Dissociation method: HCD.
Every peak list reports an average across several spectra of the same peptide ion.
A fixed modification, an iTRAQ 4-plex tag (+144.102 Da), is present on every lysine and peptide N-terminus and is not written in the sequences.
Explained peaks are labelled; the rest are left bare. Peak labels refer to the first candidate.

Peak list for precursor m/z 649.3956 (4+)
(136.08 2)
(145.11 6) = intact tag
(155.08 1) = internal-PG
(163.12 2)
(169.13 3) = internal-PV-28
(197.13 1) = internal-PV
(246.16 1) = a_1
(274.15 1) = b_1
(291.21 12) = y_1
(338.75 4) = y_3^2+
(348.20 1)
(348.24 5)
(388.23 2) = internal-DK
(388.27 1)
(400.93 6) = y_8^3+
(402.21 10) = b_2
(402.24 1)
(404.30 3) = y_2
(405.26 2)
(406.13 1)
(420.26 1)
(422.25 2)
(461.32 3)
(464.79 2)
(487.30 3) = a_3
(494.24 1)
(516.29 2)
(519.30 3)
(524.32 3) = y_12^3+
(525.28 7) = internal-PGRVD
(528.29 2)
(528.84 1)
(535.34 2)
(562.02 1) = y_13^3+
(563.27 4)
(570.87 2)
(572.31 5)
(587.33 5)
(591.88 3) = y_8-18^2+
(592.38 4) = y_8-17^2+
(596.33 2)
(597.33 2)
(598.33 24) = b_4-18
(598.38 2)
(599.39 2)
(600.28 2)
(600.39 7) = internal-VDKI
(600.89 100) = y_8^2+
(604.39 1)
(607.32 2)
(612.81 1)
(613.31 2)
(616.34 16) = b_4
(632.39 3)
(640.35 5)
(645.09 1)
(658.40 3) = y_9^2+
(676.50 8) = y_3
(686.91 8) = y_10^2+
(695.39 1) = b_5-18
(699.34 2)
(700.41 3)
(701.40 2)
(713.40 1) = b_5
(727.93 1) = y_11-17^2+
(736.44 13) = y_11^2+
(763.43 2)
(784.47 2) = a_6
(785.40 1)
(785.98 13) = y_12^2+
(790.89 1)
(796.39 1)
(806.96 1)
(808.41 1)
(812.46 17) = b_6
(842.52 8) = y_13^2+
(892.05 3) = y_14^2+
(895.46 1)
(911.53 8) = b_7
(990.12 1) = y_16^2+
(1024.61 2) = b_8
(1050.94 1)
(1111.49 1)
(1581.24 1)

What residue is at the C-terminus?
That is lysine (K).

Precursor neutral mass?
By the relation M = (m/z − 1.00728) × 4, M is 2593.553 Da.

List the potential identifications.
EQITPVVLVVGDPGRVDKIK
Estimated confidence: confident

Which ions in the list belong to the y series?
y1, y2, y3, y8, y9, y10, y11, y12, y13, y14 and y16.